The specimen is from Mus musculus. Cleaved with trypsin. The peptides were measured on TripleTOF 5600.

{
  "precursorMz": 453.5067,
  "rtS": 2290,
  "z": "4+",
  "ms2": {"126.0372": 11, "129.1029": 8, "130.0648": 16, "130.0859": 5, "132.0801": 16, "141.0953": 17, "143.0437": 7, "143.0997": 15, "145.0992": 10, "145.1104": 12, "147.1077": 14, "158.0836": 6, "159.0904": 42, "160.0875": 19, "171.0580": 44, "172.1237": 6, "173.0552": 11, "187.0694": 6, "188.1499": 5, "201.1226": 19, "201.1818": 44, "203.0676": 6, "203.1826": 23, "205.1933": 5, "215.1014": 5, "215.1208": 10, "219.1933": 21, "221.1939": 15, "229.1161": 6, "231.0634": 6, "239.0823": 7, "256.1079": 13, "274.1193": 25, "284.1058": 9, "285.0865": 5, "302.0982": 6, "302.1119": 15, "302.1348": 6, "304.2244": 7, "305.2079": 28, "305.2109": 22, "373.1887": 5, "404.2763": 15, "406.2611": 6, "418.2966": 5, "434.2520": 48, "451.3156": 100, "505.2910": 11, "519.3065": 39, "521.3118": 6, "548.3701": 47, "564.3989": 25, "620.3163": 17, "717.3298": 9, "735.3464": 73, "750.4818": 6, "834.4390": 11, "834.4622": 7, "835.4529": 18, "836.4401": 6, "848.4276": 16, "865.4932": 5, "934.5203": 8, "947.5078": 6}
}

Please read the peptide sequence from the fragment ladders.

The precursor at m/z 453.5067, charge 4+, has a neutral mass of 1809.998 Da.

Take water plus a proton (19.018) as the start and read the y series from the C-terminus:
y1 451.3156: +432.2978 = K(+304.21)
y2 564.3989: +113.0833 = L/I
y3 750.4818: +186.0829 = W
From the final y ion to the full peptide (MH+): 1060.52 = a gap (residues unknown)

Series: b; read from: N-terminus; start: a proton (1.007):
b1 434.2520: +433.2447 = E with the terminal +304.21
b2 505.2910: +71.0390 = A
b3 620.3163: +115.0253 = D
b4 735.3464: +115.0301 = D
b5 848.4276: +113.0812 = L/I
b6 947.5078: +99.0802 = V

Across the two ladders, b 947.5078 to the complement of y 750.4818: 114.02 = N

Peptide match (+304.21)-EADDIVNWLK(+304.21); calc. mass 1810.009 Da. The masses do not tell L from I, so that choice is not read from the ladders.

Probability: 99%
Ion assignments: 159.09 is imm W | 302.10 is int ADD | 305.21 is whole tag | 406.26 is a1 | 434.25 is b1 | 451.32 is y1 | 505.29 is b2 | 564.40 is y2 | 620.32 is b3 | 717.33 is b4-H2O | 735.35 is b4 | 750.48 is y3 | 848.43 is b5 | 947.51 is b6